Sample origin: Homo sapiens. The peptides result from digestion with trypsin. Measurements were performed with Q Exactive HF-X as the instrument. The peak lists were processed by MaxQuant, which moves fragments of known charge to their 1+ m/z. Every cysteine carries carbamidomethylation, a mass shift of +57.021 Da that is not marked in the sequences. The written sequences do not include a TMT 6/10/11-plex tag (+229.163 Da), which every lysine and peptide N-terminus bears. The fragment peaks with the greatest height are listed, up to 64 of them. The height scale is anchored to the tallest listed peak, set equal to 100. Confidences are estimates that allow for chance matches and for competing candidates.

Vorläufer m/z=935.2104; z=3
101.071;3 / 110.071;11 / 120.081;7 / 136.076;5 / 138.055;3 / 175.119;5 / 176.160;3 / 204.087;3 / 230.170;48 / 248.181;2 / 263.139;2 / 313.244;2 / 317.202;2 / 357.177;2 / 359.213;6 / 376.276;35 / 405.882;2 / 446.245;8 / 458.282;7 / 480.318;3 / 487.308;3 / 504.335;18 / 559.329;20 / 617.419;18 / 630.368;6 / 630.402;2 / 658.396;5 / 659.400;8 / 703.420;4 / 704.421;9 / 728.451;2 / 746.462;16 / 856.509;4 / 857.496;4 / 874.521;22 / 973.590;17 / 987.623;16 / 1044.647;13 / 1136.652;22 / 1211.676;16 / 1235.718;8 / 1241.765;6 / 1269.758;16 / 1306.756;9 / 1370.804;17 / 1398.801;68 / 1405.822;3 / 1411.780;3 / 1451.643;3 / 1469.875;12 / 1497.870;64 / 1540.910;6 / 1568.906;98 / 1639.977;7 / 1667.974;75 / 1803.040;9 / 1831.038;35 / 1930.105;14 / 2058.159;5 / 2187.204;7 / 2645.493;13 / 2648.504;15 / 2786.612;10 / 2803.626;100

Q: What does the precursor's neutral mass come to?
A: Taking the proton mass 1.00728 off the m/z and then multiplying by 3 gives 2802.609 Da.

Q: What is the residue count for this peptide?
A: Number of residues: 19.

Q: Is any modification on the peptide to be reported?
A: No modification to report.

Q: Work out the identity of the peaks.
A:
* 376.276 = y1 +K
* 504.335 = y2 +Q
* 617.419 = y3 +L
* 746.462 = y4 +E
* 874.521 = y5 +Q
* 973.590 = y6 +V
* 1136.652 = y7 +Y
* 1235.718 = y8 +V
* 1306.756 = y9 +A
* 1405.822 = y10 +V
* 703.420 = y10++
* 317.202 = b1 +S
* 446.245 = b2 +E
* 559.329 = b3 +L
* 630.368 = b4 +A
* 987.623 = b5 +K
* 1044.647 = b6 +G
* 1269.758 = b8 +PQ
* 1398.801 = b9 +E
* 1497.870 = b10 +V
* 1568.906 = b11 +A
* 1667.974 = b12 +V
* 1831.038 = b13 +Y
* 1930.105 = b14 +V
* 2058.159 = b15 +Q
* 2187.204 = b16 +E
* 487.308 = y2-NH3
* 728.451 = y4-H2O
* 856.509 = y5-H2O
* 857.496 = y5-NH3
* 1241.765 = a8
* 1370.804 = a9
* 1469.875 = a10
* 1540.910 = a11
* 1639.977 = a12
* 1803.040 = a13
* 2803.626 = precursor
* 263.139 = internal VY
* 357.177 = internal QEV
* 101.071 = immonium Q
* 136.076 = immonium Y
* 230.170 = tag ion

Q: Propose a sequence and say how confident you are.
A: SELAKGPQEVAVYVQELQK
Confidence in the match: 0.99
Could also be: none